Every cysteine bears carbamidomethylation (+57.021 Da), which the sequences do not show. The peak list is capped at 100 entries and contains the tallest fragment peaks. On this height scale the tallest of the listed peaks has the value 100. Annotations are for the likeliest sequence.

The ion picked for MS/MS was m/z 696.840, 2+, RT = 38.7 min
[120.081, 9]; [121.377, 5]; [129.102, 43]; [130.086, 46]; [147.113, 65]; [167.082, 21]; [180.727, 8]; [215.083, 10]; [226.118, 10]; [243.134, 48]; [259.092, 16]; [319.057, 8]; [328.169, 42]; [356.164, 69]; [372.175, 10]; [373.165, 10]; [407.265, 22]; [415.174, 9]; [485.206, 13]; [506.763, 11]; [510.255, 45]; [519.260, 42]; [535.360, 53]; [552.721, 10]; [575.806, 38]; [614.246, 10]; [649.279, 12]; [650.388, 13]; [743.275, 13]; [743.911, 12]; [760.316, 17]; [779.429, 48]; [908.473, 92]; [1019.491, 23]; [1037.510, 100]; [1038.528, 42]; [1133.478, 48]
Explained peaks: y(1) 147.113, y(3) 407.265, y(4) 535.360, y(5) 650.388, y(6) 779.429, y(7) 908.473, y(8) 1037.510, y(8)²⁺ 519.260, y(9)²⁺ 575.806, b(3) 356.164, b(4) 485.206, b(5) 614.246, b(9) 1133.478, y(1)-H2O 129.102, y(1)-NH3 130.086, y(8)-H2O 1019.491, y(8)-H2O²⁺ 510.255, a(2) 215.083, a(3) 328.169, int. IE 243.134, int. EE 259.092, int. IEE 372.175, imm F 120.081
Assignment: (-17.03)-QMIEEEDKFIK, 99%
Modified residues: cyclisation to pyroglutamate on the N-terminus
Chemical formula: C62H97N13O21S
Monoisotopic mass: 1391.6643 Da
Intensity explained: 83%
Source protein: Coiled-coil domain-containing protein 172 (CCDC172, P0C7W6)
Location: 100-110
Species: Homo sapiens
Measured neutral mass: 1391.665 Da

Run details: This one is from Homo sapiens. Proteins were subjected to digestion with trypsin. Fragmentation mode: HCD.